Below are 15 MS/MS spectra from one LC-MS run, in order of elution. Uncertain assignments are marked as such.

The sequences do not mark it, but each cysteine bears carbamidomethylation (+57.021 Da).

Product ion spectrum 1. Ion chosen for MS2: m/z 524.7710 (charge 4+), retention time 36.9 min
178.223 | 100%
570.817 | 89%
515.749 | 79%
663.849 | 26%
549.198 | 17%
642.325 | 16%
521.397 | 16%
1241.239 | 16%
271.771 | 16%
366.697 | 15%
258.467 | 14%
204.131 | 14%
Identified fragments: y2 at 204.131, y10++ at 570.817, b5 at 642.325, y12++ at 663.849
Top candidate: VGK(gg)NEQGEPEDLKKPEGK
Conf.: tentative
Other contenders: none in contention
Neutral mass: 2095.055 Da

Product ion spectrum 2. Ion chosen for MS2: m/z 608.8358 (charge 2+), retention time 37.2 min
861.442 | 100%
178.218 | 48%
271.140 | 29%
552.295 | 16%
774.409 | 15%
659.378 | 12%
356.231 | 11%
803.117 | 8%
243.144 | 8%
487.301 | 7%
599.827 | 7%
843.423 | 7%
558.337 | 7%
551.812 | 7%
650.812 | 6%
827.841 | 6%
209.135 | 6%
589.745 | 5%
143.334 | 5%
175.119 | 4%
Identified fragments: y1 at 175.119, b2 at 356.231, y5 at 487.301, y10++ at 552.295, y6 at 558.337, precursor-H2O++ at 599.827, y7 at 659.378, y8 at 774.409, y9-H2O at 843.423, y9 at 861.442
Top candidate: LK(gg)SDTAAAAVR
Conf.: confident
Other contenders: none in contention
Formula: C50H89N17O18
Mass error: -0.1 ppm
Share of listed intensity explained: 59%
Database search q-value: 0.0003
From protein: Ubiquitin-like modifier-activating enzyme 1 (UBA1, P22314)
Taxon: Homo sapiens
Neutral mass: 1215.657 Da

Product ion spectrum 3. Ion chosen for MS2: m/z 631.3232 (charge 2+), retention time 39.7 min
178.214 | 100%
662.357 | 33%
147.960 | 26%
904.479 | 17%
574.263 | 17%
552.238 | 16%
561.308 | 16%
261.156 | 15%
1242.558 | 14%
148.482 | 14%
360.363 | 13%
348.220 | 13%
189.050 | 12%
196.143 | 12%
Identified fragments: y4 at 561.308, y5 at 662.357, y7 at 904.479
Top candidate: IDEELTGK(gg)SR
Conf.: fairly confident
Other contenders: none in contention
Formula: C51H88N16O21
Mass error: +0.7 ppm
Share of listed intensity explained: 21%
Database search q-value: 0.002
From protein: Nuclear pore complex protein Nup85 (NUP85, Q9BW27)
Taxon: Homo sapiens
Neutral mass: 1260.632 Da

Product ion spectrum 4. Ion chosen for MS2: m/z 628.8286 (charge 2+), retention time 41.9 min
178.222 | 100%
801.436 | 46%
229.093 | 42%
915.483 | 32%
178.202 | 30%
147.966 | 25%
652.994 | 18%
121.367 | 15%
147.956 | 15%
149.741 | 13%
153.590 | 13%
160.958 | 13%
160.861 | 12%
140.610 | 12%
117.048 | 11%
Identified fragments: b2 at 229.093, y5 at 801.436, y6 at 915.483
Top candidate: NNLNPTWK(gg)R
Conf.: fairly confident
Other contenders: none in contention
Formula: C54H85N19O16
Mass error: +0.4 ppm
Share of listed intensity explained: 30%
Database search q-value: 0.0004
From protein: Copine-1 (CPNE1, Q99829)
Taxon: Homo sapiens
Neutral mass: 1255.643 Da

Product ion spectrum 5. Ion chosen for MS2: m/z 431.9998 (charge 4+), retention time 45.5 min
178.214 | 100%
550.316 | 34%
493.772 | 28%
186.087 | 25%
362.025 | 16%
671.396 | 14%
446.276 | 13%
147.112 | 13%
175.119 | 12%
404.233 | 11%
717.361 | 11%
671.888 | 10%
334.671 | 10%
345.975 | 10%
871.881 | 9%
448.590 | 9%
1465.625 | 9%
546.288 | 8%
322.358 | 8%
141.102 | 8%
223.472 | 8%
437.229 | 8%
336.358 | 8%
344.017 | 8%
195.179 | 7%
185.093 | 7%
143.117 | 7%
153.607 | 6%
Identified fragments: y1 at 175.119, b2 at 186.087, y4 at 404.233, y8++ at 437.229, y9++ at 493.772, y10++ at 550.316, y11++ at 671.396, y7 at 717.361
Top candidate: GQVVK(gg)IIRPSETAGR
Conf.: confident
Other contenders: none in contention
Formula: C73H129N25O23
Mass error: +0.5 ppm
Share of listed intensity explained: 34%
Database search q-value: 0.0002
From protein: DNA-directed RNA polymerases I, II, and III subunit RPABC1 (POLR2E, P19388)
Taxon: Homo sapiens
Neutral mass: 1723.970 Da

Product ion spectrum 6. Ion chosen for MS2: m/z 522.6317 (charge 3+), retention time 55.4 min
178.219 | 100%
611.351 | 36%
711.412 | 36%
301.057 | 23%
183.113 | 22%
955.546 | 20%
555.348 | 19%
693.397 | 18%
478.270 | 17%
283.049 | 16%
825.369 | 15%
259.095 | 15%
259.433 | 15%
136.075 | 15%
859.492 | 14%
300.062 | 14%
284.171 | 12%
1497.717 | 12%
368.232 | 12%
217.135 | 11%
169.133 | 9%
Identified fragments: y2 at 284.171, y9++ at 478.270, b5 at 611.351, y7-H2O at 693.397, y7 at 711.412
Top candidate: TGK(gg)PLPFGTLGVHK
Conf.: tentative
Other contenders: none in contention
Neutral mass: 1564.873 Da

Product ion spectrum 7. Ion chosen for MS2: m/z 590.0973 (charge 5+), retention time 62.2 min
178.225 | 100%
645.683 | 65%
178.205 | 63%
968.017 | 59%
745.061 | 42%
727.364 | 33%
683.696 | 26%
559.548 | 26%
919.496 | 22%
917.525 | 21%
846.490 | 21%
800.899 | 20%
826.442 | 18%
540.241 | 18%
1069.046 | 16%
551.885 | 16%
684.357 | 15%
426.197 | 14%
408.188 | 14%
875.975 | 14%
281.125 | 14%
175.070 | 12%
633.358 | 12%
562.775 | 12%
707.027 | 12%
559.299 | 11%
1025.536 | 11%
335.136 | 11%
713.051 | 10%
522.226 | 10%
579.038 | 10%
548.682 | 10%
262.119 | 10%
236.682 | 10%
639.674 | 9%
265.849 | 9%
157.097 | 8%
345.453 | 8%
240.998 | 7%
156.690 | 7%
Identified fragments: b2 at 175.070, internal-PSGPS at 426.197, internal-PSGPSN at 540.241, y9++ at 633.358, y15+++ at 645.683, y16+++ at 683.696, y18+++ at 745.061, y12++ at 826.442, y13++ at 875.975, y14++ at 919.496, y15++ at 968.017
Top candidate: SSPSGPSNPSNPSVEEKLEHLEK(gg)QVR
Conf.: tentative
Other contenders: SSPSGPSNPSNPSVEEK(gg)LEHLEKQVR, doubtful
The fragments leave the site open.
From protein: BRI3-binding protein (BRI3BP, Q8WY22)
Taxon: Homo sapiens
Neutral mass: 2945.450 Da

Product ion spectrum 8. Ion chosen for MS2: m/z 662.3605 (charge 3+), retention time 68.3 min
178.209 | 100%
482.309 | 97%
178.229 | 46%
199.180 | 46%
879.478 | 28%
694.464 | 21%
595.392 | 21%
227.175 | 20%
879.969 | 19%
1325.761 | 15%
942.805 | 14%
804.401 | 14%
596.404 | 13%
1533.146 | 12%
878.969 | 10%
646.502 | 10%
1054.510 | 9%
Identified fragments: a2 at 199.180, b2 at 227.175, y4 at 482.309, y5 at 595.392, y6 at 694.464, y14++ at 879.969, y11 at 1325.761
Top candidate: LILCCNSTSK(gg)VIPPIR
Conf.: fairly confident
Other contenders: none in contention
Formula: C85H149N25O25S2
Mass error: -0.1 ppm
Share of listed intensity explained: 48%
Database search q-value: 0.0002
From protein: Replication factor C subunit 3 (RFC3, P40938)
Taxon: Homo sapiens
Neutral mass: 1984.060 Da

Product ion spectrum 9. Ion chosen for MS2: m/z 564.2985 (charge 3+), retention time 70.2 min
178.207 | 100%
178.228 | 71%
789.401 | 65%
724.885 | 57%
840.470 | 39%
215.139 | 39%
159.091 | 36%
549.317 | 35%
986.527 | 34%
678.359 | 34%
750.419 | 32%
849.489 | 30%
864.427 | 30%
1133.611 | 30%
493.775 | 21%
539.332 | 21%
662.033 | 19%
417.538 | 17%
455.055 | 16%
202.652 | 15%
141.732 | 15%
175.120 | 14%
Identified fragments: a2 at 215.139, y7++ at 493.775, y11++ at 724.885, y5 at 750.419, y12++ at 789.401, y6 at 849.489, y7 at 986.527, y8 at 1133.611
Top candidate: IEDTVFHVFDK(gg)VK
Conf.: fairly confident
Other contenders: IEDTVFHVFDKVK(gg), doubtful
The fragments leave the site open.
Formula: C78H119N19O23
Mass error: +0.6 ppm
Share of listed intensity explained: 40%
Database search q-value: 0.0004
From protein: Exosome complex exonuclease RRP44 (DIS3, Q9Y2L1)
Taxon: Homo sapiens
Neutral mass: 1689.874 Da

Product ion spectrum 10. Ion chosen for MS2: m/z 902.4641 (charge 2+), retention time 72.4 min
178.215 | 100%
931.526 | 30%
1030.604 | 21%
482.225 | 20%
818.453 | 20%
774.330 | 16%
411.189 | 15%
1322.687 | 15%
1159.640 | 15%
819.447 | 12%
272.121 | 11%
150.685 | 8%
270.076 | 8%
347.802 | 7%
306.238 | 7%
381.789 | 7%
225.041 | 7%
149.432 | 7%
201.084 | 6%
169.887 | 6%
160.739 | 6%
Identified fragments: b4 at 411.189, b5 at 482.225, b7 at 774.330, y6 at 818.453, y7 at 931.526, y8 at 1030.604, y9 at 1159.640, y10 at 1322.687
Top candidate: (pyro)-QVAEAYEVLSDAKK(gg)R
Conf.: tentative
Other contenders: (pyro)-QVAEAYEVLSDAK(gg)KR, tentative
The fragments leave the site open.
Neutral mass: 1802.914 Da

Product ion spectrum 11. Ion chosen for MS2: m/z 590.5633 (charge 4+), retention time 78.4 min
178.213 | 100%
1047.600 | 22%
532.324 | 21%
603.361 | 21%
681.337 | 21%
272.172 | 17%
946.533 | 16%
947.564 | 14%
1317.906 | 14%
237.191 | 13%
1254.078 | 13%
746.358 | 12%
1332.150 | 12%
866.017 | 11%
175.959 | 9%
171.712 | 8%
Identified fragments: y2 at 272.172, y4 at 532.324, y5 at 603.361, b6 at 681.337, y7 at 946.533, y8 at 1047.600
Top candidate: SQHINTLGQFWTTK(gg)AFLPR
Conf.: fairly confident
Other contenders: none in contention
Formula: C108H163N31O29
Mass error: +0.3 ppm
Share of listed intensity explained: 36%
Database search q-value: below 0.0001
From protein: Short-chain dehydrogenase/reductase 3 (DHRS3, O75911)
Taxon: Homo sapiens
Neutral mass: 2358.224 Da

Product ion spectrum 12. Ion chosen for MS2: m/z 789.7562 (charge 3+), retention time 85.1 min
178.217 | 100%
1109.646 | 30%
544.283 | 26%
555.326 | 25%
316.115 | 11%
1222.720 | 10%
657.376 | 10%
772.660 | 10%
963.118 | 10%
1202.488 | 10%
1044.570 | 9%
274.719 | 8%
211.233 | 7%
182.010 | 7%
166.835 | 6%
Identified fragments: b3 at 316.115, y6 at 544.283, y10++ at 555.326, y7 at 657.376, y10 at 1109.646, y11 at 1222.720
Top candidate: DAEAEGLSGTTLLPK(gg)LIPSGAGR
Conf.: tentative
Other contenders: none in contention
Neutral mass: 2366.247 Da

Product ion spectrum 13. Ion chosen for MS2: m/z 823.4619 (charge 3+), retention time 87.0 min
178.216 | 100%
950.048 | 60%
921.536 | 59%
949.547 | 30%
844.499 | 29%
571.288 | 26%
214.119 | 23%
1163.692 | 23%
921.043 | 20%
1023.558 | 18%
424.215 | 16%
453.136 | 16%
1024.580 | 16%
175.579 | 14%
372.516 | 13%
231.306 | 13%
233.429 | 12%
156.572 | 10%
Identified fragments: b4 at 424.215, b5 at 571.288, y16++ at 921.043, y17++ at 949.547, y17++ 13C at 950.048, y10 at 1163.692
Top candidate: (pyro)-QVVNFGPGPAK(gg)LPHSVLLEIQK
Conf.: tentative
Other contenders: (pyro)-QVVNFGPGPAKLPHSVLLEIQK(gg), doubtful
The fragments leave the site open.
Neutral mass: 2467.364 Da

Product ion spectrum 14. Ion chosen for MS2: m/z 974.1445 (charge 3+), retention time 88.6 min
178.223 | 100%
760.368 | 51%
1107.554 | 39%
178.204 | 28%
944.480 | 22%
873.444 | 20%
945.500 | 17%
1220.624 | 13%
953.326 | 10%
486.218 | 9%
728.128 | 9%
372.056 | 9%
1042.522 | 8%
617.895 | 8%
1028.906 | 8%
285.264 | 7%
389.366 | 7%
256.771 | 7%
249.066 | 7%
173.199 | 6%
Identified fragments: y6 at 760.368, y7 at 873.444, y8 at 944.480, y9 at 1107.554, y10 at 1220.624
Top candidate: VTDNGLQK(gg)VEMENQIYAIPEDIMR
Conf.: tentative
Other contenders: none in contention
Neutral mass: 2919.412 Da

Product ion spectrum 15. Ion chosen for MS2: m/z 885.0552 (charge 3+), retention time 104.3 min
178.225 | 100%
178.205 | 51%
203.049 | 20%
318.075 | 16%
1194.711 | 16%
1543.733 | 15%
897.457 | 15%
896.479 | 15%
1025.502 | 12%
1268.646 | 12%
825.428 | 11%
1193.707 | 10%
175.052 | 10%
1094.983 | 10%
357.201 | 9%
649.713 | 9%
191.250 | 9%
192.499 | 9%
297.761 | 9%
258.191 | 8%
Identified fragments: a1 at 175.052, b1 at 203.049, b2 at 318.075, y6 at 825.428, y7 at 896.479, y8 at 1025.502, y11 at 1543.733
Top candidate: (ac)-CDFTEDQTAEFK(gg)EAFQLFDR
Conf.: fairly confident
Other contenders: none in contention
Formula: C116H165N29O41S
Mass error: -0.0 ppm
Share of listed intensity explained: 27%
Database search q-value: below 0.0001
From protein: Myosin light polypeptide 6 (MYL6, P60660)
Taxon: Homo sapiens
Neutral mass: 2652.144 Da

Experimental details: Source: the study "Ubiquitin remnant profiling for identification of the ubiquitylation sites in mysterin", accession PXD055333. Sample organism: Homo sapiens. The sample: strain: HEK293T; material: cells; genotype: mysterin ATPase mutant (K2426A/K2775A) overexpression; extract: K-ε-GG ubiquitin remnant peptide enrichment. Proteins were cut into peptides with trypsin. Mass spectrometer Orbitrap Fusion Lumos, fragmentation HCD.